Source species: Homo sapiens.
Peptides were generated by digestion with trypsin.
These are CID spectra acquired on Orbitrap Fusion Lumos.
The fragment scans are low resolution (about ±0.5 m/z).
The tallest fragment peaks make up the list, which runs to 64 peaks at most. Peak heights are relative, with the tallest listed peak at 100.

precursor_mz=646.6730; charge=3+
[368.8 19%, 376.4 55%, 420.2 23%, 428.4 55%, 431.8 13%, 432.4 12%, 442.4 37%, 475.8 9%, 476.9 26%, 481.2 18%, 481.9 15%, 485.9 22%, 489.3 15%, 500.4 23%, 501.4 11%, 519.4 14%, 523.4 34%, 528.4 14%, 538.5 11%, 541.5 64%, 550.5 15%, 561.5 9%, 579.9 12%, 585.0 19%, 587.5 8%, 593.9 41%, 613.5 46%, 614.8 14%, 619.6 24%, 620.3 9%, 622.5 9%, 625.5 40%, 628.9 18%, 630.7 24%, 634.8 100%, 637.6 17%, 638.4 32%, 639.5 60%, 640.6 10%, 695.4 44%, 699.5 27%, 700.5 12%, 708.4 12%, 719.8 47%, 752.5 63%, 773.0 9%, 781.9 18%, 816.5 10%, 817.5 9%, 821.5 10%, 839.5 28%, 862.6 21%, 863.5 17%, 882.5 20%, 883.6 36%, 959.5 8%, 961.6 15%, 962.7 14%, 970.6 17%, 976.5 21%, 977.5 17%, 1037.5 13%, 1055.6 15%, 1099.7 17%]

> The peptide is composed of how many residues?
14 amino acid residues.

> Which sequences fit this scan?
(tmt)-VVPNPFSESGGDM(ox)K(tmt)
Est. probability: 99%

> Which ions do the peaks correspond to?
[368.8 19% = unassigned, 376.4 55% = y1, 420.2 23% = unassigned, 428.4 55% = b2, 431.8 13% = unassigned, 432.4 12% = unassigned, 442.4 37% = unassigned, 475.8 9% = unassigned, 476.9 26% = unassigned, 481.2 18% = unassigned, 481.9 15% = unassigned, 485.9 22% = b7++, 489.3 15% = unassigned, 500.4 23% = unassigned, 501.4 11% = unassigned, 519.4 14% = unassigned, 523.4 34% = y2, 528.4 14% = y8++, 538.5 11% = unassigned, 541.5 64% = b8-H2O++, 550.5 15% = b8++, 561.5 9% = unassigned, 579.9 12% = unassigned, 585.0 19% = unassigned, 587.5 8% = unassigned, 593.9 41% = b9++, 613.5 46% = b10-H2O++, 614.8 14% = unassigned, 619.6 24% = unassigned, 620.3 9% = unassigned, 622.5 9% = b4-NH3 or b10++, 625.5 40% = unassigned, 628.9 18% = unassigned, 630.7 24% = unassigned, 634.8 100% = unassigned, 637.6 17% = unassigned, 638.4 32% = y3, 639.5 60% = b4, 640.6 10% = b4 M+1, 695.4 44% = y4, 699.5 27% = unassigned, 700.5 12% = unassigned, 708.4 12% = b12++, 719.8 47% = unassigned, 752.5 63% = y5, 773.0 9% = unassigned, 781.9 18% = b13++, 816.5 10% = unassigned, 817.5 9% = unassigned, 821.5 10% = y6-H2O, 839.5 28% = y6, 862.6 21% = unassigned, 863.5 17% = unassigned, 882.5 20% = unassigned, 883.6 36% = b6, 959.5 8% = unassigned, 961.6 15% = unassigned, 962.7 14% = unassigned, 970.6 17% = b7, 976.5 21% = unassigned, 977.5 17% = unassigned, 1037.5 13% = unassigned, 1055.6 15% = y8, 1099.7 17% = b8]